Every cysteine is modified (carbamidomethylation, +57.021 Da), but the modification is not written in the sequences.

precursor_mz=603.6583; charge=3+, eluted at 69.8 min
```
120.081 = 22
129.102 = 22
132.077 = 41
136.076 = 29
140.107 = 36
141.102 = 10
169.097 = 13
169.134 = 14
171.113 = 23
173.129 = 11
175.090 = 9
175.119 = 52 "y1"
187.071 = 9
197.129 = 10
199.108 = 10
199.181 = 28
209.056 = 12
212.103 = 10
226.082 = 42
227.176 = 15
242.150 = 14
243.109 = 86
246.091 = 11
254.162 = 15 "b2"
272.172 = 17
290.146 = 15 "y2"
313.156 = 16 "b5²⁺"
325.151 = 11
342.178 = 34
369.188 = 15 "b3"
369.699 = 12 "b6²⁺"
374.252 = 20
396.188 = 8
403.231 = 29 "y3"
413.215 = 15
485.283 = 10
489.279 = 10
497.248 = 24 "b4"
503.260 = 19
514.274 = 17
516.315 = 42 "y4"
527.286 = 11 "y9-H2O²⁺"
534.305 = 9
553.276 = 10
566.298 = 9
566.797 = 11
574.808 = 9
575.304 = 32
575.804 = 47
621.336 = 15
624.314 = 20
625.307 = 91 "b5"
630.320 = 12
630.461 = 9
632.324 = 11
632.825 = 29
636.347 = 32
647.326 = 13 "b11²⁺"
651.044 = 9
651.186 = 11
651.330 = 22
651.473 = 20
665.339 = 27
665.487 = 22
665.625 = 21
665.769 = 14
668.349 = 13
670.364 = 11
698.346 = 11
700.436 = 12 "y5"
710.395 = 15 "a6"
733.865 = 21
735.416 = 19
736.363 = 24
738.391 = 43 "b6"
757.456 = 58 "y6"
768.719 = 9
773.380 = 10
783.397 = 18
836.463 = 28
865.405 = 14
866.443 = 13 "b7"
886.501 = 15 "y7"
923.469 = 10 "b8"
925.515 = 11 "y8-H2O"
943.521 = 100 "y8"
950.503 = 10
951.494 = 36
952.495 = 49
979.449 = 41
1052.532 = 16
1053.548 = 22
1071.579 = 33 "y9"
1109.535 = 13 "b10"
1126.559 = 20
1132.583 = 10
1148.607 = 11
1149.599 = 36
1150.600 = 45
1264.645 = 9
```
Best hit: RPDQQLQGEGK(prop)IIDR
Confidence: 90%
Modified residues: propionylation on K11
Theoretical neutral mass: 1807.9541 Da
Bond coverage: 13 of 14
Protein match: SERPINE1 mRNA-binding protein 1 (SERBP1, Q8NC51)
Organism: Homo sapiens
Residues whose order the peaks leave open: R1-P2

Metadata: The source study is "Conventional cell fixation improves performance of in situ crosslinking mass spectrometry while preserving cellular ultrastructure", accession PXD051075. Species listed for the study: Escherichia coli and Homo sapiens. Experimental condition: strain: A549; material: cells; treatment: 4% formaldehyde fixation; dose: 1 mM labeling reagent; time: 30 min labeling; medium: Ham's F-12K with 10% FBS. Cleavage enzyme: trypsin. Instrument and fragmentation method: Orbitrap Eclipse, HCD.